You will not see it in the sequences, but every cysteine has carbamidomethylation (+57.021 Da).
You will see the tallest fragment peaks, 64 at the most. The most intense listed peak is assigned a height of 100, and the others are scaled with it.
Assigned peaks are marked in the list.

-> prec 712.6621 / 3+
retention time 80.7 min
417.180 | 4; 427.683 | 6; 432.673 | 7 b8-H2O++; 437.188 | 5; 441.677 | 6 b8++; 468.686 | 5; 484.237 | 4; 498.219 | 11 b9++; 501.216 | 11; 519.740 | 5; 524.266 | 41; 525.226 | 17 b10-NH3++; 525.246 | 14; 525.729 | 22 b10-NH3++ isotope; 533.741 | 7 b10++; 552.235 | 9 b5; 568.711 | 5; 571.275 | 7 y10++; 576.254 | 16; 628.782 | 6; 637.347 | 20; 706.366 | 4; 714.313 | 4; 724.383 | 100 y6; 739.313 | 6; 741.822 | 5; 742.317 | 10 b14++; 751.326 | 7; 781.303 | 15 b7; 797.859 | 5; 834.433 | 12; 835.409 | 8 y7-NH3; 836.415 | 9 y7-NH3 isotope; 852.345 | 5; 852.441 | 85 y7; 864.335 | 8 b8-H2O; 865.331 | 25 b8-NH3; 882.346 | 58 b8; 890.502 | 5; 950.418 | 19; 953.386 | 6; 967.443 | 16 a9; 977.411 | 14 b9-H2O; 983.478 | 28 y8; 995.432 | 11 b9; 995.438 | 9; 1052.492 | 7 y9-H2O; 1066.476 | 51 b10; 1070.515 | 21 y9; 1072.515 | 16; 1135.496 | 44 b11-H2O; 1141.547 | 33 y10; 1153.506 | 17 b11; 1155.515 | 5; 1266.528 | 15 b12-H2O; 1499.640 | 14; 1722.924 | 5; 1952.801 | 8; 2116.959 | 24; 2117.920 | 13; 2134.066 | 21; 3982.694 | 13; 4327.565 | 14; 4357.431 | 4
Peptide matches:
  GNHGWDNTLASMQAIFM(ox)AR (0.99)
Elemental formula: C91H138N28O28S2
Precursor error: -1.5 ppm
Explained intensity: 64%
Precursor neutral mass: 2134.964 Da
Residues whose order the peaks leave open: G1-W5, D6-N7, I15-R19

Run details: In terms of species, the sample is from Adineta vaga. Sample conditions: material: whole animal soluble protein extract. The digest was prepared with trypsin. The mass spectrometer was timsTOF Pro.